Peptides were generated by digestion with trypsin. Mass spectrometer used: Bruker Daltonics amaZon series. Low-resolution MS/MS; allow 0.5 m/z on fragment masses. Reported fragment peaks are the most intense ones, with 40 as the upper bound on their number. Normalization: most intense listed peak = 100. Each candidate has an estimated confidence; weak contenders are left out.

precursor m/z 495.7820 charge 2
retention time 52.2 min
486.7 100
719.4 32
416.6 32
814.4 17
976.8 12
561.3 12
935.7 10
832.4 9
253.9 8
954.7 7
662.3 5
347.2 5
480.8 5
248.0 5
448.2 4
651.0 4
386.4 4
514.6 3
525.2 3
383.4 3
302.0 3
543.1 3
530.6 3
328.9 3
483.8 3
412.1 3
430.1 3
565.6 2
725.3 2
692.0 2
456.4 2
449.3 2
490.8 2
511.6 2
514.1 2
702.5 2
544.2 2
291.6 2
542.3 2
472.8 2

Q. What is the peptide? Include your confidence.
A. ASIGTITVTK (99%)

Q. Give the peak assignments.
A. y2 248.0, y3 347.2, b5-H2O 412.1, y8++ 416.6, y4 448.2, parent-H2O++ 486.7, b6-H2O 525.2, y5 561.3, y6 662.3, y7 719.4, b8-H2O 725.3, y8-H2O 814.4, y8 832.4